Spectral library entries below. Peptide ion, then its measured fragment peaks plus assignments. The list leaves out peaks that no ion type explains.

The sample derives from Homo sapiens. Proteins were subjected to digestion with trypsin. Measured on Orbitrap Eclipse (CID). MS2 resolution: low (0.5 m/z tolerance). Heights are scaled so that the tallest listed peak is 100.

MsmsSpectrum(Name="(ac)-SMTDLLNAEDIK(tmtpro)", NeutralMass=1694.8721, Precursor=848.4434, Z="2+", ions=[(451.3, 100, "y1"), (452.3, 8, "y1+i"), (459.1, 3, "b4-H2O"), (477.2, 5, "b4"), (564.4, 18, "y2"), (590.3, 22, "b5"), (679.4, 25, "y3"), (680.5, 4, "y3+i"), (703.3, 35, "b6"), (704.4, 6, "b6+i"), (718.5, 3, "y10²⁺"), (784.1, 5, "y11²⁺"), (790.5, 4, "y4-H2O"), (808.5, 28, "y4"), (809.5, 6, "y4+i"), (817.4, 6, "b7"), (879.5, 16, "y5"), (888.5, 40, "b8"), (889.4, 10, "b8+i"), (975.6, 3, "y6-H2O"), (976.6, 4, "y6-NH3"), (993.6, 33, "y6"), (994.6, 6, "y6+i"), (1000.5, 5, "b9-NH3"), (1017.5, 21, "b9"), (1018.4, 5, "b9+i"), (1106.7, 10, "y7"), (1115.5, 3, "b10-NH3"), (1132.5, 23, "b10"), (1133.5, 4, "b10+i"), (1227.6, 3, "b11-H2O"), (1228.5, 6, "b11-NH3"), (1245.6, 87, "b11"), (1246.5, 28, "b11+i")])
Match confidence: almost certain

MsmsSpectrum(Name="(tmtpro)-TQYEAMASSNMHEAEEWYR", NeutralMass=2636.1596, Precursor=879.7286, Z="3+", ions=[(524.3, 35, "y3"), (534.3, 36, "b2"), (560.4, 47, "y8²⁺"), (653.2, 45, "y4"), (760.0, 50, "b11²⁺"), (782.3, 32, "y5"), (805.5, 47, "y13²⁺"), (826.4, 45, "b4"), (828.3, 35, "b12²⁺"), (853.4, 96, "y6"), (854.4, 37, "y6+i"), (893.2, 34, "b13²⁺"), (897.4, 100, "b5"), (898.5, 35, "b5+i"), (928.6, 41, "b14²⁺"), (982.4, 94, "y7"), (983.5, 48, "y7+i"), (993.1, 54, "b15²⁺"), (1028.5, 41, "b6"), (1057.7, 73, "b16²⁺"), (1099.6, 44, "b7"), (1119.4, 86, "y8"), (1120.5, 51, "y8+i"), (1232.2, 54, "b18²⁺"), (1518.7, 26, "b11"), (1538.6, 26, "y12")])
Match confidence: almost certain

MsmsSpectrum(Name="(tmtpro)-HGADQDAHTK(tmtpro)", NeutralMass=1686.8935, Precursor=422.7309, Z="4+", ions=[(221.7, 13, "b1²⁺"), (250.2, 11, "b2²⁺"), (285.8, 9, "b3²⁺"), (343.2, 16, "b4²⁺"), (380.8, 47, "y4²⁺"), (407.3, 8, "b5²⁺"), (442.3, 13, "b1"), (451.3, 11, "y1"), (464.7, 100, "b6²⁺"), (500.3, 16, "b7²⁺"), (502.4, 7, "y6²⁺"), (552.4, 20, "y2"), (553.5, 7, "y2+i"), (559.9, 21, "y7²⁺ or b8-H2O²⁺"), (623.9, 19, "y9²⁺")])
Match confidence: almost certain

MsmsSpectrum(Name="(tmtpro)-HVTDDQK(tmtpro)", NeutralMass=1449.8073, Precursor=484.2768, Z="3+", ions=[(379.3, 23, "b4²⁺"), (436.8, 100, "b5²⁺"), (442.2, 41, "b1"), (451.4, 93, "y1"), (500.7, 38, "b6²⁺"), (541.3, 26, "b2"), (562.3, 25, "y2-NH3"), (579.4, 35, "y2"), (809.4, 23, "y4")])
Match confidence: almost certain